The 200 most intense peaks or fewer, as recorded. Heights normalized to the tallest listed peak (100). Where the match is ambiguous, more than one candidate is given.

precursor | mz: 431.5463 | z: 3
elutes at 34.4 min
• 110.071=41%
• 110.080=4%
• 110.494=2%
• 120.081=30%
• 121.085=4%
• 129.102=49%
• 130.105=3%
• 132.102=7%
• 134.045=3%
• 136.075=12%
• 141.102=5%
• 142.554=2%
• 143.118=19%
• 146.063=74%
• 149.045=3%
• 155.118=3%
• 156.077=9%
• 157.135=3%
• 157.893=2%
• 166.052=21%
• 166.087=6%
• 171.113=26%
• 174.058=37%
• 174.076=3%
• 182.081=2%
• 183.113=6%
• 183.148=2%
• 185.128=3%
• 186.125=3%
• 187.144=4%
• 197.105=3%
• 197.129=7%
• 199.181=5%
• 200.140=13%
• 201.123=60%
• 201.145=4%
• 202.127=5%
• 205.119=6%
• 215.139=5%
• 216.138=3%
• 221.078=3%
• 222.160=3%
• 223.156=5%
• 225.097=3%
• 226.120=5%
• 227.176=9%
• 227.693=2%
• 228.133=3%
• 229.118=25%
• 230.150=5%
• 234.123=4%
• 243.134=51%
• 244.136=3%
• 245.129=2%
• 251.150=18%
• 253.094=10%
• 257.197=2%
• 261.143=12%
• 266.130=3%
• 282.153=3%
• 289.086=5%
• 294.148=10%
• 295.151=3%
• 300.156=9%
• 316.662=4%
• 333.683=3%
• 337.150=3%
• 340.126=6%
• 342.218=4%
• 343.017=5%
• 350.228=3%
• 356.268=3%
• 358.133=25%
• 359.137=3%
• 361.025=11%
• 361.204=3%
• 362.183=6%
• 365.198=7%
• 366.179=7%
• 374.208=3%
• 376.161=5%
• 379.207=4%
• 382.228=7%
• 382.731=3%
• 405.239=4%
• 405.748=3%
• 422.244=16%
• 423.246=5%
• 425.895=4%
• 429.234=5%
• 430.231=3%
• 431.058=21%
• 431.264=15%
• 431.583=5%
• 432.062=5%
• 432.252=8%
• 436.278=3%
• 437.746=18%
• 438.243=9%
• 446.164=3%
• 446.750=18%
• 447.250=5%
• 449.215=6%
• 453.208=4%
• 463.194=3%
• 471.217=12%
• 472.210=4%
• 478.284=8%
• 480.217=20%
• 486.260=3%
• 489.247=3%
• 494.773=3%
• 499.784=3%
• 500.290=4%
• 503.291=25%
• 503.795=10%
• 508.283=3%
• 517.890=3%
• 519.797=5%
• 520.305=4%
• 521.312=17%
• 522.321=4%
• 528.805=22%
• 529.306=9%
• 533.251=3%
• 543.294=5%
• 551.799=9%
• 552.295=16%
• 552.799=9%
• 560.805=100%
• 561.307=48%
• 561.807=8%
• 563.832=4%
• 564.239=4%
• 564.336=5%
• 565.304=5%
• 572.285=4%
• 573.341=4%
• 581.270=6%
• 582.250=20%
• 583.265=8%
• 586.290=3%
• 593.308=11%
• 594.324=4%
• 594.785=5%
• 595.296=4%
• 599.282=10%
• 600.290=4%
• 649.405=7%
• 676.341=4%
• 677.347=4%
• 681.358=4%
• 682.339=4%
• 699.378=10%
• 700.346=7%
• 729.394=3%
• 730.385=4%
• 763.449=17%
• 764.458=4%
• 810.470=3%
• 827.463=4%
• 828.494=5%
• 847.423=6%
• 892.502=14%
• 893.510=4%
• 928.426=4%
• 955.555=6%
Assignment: NIHDLTQIHSD
Confidence: very likely, 90%
Elemental formula: C54H85N17O20
Theoretical neutral mass: 1291.6157 Da
Error: +1.1 ppm
Bonds covered: 9 of 10
Measured neutral mass: 1291.617 Da
Order not fixed by the main ion series: N1-I2
Annotation:
ion	m/z
H immonium	110.071
y1	134.045
a2	200.140
a2 isotope	201.145
y2	221.078
b2	228.133
y3-18	340.126
y3	358.133
y3 isotope	359.137
b3	365.198
y4-18	453.208
b4-17	463.194
y4	471.217
b4	480.217
y9^2	533.251
a5	565.304
y5-18	581.270
y5-17	582.250
b5	593.308
y5	599.282
y5 isotope	600.290
b6-18	676.341
y8	928.426

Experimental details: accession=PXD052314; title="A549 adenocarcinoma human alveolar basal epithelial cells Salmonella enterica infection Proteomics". Species in the dataset: Escherichia coli and Homo sapiens. Sample details: strain: A549; material: cells. Digestion enzyme: none used. Mass spectrometer Orbitrap Exploris 480, fragmentation HCD.